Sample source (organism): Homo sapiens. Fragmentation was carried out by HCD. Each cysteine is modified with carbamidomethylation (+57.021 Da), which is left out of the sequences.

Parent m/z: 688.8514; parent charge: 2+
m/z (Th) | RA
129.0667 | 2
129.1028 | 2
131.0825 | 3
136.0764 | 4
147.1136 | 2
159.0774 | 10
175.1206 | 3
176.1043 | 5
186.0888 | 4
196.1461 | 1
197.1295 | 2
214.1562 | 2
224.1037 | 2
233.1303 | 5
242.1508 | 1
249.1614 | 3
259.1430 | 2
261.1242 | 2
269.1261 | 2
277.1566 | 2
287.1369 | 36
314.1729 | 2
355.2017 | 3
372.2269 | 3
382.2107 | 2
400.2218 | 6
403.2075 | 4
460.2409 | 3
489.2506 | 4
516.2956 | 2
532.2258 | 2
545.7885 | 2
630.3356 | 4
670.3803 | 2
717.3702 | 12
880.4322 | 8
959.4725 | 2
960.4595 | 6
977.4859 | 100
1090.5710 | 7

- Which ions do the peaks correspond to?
  y1 (175.1206), y3 (403.2075), y4 (516.2956), y5 (630.3356), y6 (717.3702), y7 (880.4322), y8 (977.4859), y8^2 (489.2506), y9 (1090.5710), y9^2 (545.7885), b2 (159.0774), b3 (287.1369), b4 (400.2218), y8-H2O (959.4725), y8-NH3 (960.4595), b3-H2O (269.1261), b4-H2O (382.2107), a2 (131.0825), a3 (259.1430), a4 (372.2269), int. GQ (186.0888), int. QL-CO (214.1562), int. PY-CO (233.1303), int. QL (242.1508), int. PY (261.1242), immonium Y (136.0764)

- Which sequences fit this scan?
  TGQLPYSNINNR
P(correct): 0.99

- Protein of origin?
  Serine/threonine-protein kinase B-raf (BRAF, P15056), residues 651 to 662.

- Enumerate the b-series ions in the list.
  b2, b3 and b4.

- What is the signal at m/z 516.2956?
  The signal at m/z 516.2956 corresponds to y4, namely the last 4 residues (INNR), charge 1+.

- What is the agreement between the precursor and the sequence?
  Error in ppm: +2.8 (calculated m/z 688.8495).